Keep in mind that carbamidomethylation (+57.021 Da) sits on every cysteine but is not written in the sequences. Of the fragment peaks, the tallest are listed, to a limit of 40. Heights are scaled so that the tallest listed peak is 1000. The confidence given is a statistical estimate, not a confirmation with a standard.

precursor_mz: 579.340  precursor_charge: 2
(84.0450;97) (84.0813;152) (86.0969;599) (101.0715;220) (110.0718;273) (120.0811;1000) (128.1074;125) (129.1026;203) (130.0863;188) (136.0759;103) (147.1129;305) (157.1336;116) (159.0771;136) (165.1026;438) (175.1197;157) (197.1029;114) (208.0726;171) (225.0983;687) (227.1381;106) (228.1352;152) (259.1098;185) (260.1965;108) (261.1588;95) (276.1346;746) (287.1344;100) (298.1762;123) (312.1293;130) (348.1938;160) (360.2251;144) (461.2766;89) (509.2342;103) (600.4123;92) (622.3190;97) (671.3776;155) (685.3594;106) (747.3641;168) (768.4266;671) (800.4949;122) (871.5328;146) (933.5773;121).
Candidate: SHSIFLINVK
Estimated confidence: 99%
Mods: none; Theoretical neutral mass: 1156.6604 Da; Share of listed intensity explained: 49%; Backbone bonds with an ion: 4 of 9; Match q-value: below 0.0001; Source protein: Kinesin-1 heavy chain (KIF5B, P33176); Taxon: Homo sapiens
Marked peaks: 84.0813 [Imm-K-NH3] | 86.0969 [Imm-L/I] | 110.0718 [Imm-H] | 120.0811 [Imm-F] | 129.1026 [y1-H2O] | 130.0863 [y1-NH3] | 147.1129 [y1] | 197.1029 [a2] | 225.0983 [b2] | 228.1352 [internal IN] | 261.1588 [internal IF] | 312.1293 [b3] | 348.1938 [internal SIF] | 360.2251 [y3] | 461.2766 [internal SIFL] | 933.5773 [y8]

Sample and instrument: This one is from Homo sapiens. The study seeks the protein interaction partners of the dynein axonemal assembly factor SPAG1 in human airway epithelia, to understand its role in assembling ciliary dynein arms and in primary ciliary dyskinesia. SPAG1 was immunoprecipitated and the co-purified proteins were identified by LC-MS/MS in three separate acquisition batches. Proteolytic enzyme: trypsin. Data were collected with HCD fragmentation on Q Exactive HF.